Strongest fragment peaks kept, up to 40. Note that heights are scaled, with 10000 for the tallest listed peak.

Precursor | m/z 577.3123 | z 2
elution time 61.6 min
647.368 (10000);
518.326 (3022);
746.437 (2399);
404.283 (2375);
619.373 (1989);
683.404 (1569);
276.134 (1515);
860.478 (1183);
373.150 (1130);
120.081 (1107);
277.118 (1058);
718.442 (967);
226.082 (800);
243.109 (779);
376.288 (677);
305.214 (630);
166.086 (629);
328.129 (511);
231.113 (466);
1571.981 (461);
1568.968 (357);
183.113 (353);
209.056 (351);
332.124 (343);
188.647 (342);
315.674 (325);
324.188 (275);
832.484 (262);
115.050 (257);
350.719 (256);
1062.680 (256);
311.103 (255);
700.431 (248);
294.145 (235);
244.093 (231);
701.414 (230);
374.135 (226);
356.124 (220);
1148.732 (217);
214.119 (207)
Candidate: [TMTpro]-VNEVNQF
ID confidence: 99%
Mods: a TMTpro tag on the N-terminus | Elemental formula: C45[13C]7H81N11[15N]2O16 | Theoretical neutral mass: 1152.6100 Da | Precursor mass error: +0.1 ppm | Matched intensity: 78% | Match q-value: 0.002 | Peptide ends: one end was not made by the enzyme | Order taken from the database: none
Marked peaks:
647.368 (10000) b3+;
518.326 (3022) b2+;
746.437 (2399) b4+;
404.283 (2375) b1+;
619.373 (1989) a3+;
683.404 (1569) ?;
276.134 (1515) y2-H2O+;
860.478 (1183) b5+;
373.150 (1130) ?;
120.081 (1107) F immonium;
277.118 (1058) y2-NH3+;
718.442 (967) a4+;
226.082 (800) internal NE-H2O;
243.109 (779) internal NQ;
376.288 (677) a1+;
305.214 (630) cleaved tag;
166.086 (629) y1+;
328.129 (511) ?;
231.113 (466) ?;
1571.981 (461) ?;
1568.968 (357) ?;
183.113 (353) ?;
209.056 (351) ?;
332.124 (343) ?;
188.647 (342) ?;
315.674 (325) ?;
324.188 (275) ?;
832.484 (262) a5+;
115.050 (257) ?;
350.719 (256) ?;
1062.680 (256) ?;
311.103 (255) ?;
700.431 (248) ?;
294.145 (235) y2+;
244.093 (231) internal NE;
701.414 (230) ?;
374.135 (226) ?;
356.124 (220) ?;
1148.732 (217) ?;
214.119 (207) internal VN

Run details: Species of origin: Rattus norvegicus. Experimental condition: material: hippocampus; time: aged (70 weeks old at start); tmt mix: ethanol gavage and water gavage rats; fraction: 16. The digest was prepared with trypsin. MS instrument: Q Exactive HF.